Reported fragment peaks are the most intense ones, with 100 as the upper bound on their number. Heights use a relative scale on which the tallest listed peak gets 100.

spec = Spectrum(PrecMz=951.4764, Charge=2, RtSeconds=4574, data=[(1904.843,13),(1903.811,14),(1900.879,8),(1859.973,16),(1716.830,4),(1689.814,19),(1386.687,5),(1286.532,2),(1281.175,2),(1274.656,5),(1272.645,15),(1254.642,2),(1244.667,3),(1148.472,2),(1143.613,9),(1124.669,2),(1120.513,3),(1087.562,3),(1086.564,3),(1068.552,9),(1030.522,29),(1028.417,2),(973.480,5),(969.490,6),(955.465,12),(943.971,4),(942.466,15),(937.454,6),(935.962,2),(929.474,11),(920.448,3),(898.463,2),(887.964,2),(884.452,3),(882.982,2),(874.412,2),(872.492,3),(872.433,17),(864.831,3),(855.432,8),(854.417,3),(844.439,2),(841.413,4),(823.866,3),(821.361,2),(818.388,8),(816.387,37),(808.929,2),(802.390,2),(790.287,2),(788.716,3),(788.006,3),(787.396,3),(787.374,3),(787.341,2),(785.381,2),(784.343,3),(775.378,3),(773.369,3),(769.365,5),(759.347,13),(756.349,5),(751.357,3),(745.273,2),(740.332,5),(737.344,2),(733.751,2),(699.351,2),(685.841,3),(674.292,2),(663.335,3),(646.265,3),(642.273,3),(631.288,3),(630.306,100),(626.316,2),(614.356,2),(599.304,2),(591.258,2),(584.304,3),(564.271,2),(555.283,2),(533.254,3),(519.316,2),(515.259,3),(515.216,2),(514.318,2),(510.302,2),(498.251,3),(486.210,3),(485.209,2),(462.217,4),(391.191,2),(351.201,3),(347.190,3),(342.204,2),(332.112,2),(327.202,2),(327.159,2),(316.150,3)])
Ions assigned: 347.190 y3 +AEK, 462.217 y4 +D, 533.254 y5 +A, 630.306 y6 +P, 816.387 y7 +W, 929.474 y8 +L, 1030.522 y9 +T, 1386.687 y12 +DQL, 631.288 b6, 759.347 b7 +Q, 872.433 b8 +L, 973.480 b9 +T, 1086.564 b10 +L, 1272.645 b11 +W, 498.251 b5-H2O, 854.417 b8-H2O, 955.465 b9-H2O, 1068.552 b10-H2O, 1254.642 b11-H2O, 844.439 a8, 942.466 precursor-H2O(2+), 1087.562 b10 M+1
Putative peptide: VSLSEDQLTLWPADAEK
Reliability: 0.99
Could also be: -
Mods: none | Formula: C84H132N20O30 | Monoisotopic mass: 1900.9418 Da | Mass error: -1.9 ppm | Share of listed intensity explained: 50% | Bond coverage: 10 of 16 | Precursor neutral mass: 1900.938 Da | Order not shown by the fragments: V1-E5, A15-K17

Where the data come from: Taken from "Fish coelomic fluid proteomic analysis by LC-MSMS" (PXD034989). Proteolysis: trypsin. Analysis was carried out on timsTOF Pro.